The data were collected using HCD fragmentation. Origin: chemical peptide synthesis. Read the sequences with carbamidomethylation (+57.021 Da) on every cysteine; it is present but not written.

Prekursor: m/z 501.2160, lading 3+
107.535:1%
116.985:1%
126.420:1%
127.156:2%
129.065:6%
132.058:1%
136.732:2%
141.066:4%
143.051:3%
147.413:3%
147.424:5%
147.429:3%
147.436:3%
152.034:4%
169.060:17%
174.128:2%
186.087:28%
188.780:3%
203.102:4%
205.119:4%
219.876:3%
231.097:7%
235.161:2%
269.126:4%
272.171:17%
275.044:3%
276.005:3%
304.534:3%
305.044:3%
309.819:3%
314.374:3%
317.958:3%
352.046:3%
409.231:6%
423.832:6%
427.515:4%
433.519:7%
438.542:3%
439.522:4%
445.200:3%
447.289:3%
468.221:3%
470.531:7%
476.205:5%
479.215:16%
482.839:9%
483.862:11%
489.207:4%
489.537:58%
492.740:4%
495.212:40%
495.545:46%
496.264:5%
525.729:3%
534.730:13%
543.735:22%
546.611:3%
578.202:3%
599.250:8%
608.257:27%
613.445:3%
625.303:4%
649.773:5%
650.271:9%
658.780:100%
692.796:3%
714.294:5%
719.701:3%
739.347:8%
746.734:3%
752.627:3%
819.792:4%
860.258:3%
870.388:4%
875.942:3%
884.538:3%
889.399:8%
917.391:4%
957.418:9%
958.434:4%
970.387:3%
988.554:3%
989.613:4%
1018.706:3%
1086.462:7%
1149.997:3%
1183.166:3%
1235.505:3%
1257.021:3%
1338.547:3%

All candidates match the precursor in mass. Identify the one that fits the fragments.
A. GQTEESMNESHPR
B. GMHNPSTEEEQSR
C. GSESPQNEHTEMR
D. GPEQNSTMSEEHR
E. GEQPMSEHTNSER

Answer: A, GQTEESMNESHPR. Matched b and y ions: 14 for A, 0 for B, 0 for C, 3 for D and 0 for E.

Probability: 0.99
Fragment matches:
b2-NH3: 169.060
b2: 186.087
int. TE-CO: 203.102
y3++: 205.119
int. TE: 231.097
b3-H2O: 269.126
y2: 272.171
y3: 409.231
y11+++: 439.522
y8++: 479.215
p-H2O+++: 495.212
p-NH3+++: 495.545
y4: 496.264
y9-H2O++: 534.730
y9++: 543.735
y10-H2O++: 599.250
y10++: 608.257
y5: 625.303
y11-H2O++: 649.773
y11-NH3++: 650.271
y11++: 658.780
y12-NH3++: 714.294
y6: 739.347
y7: 870.388
y8: 957.418
y9: 1086.462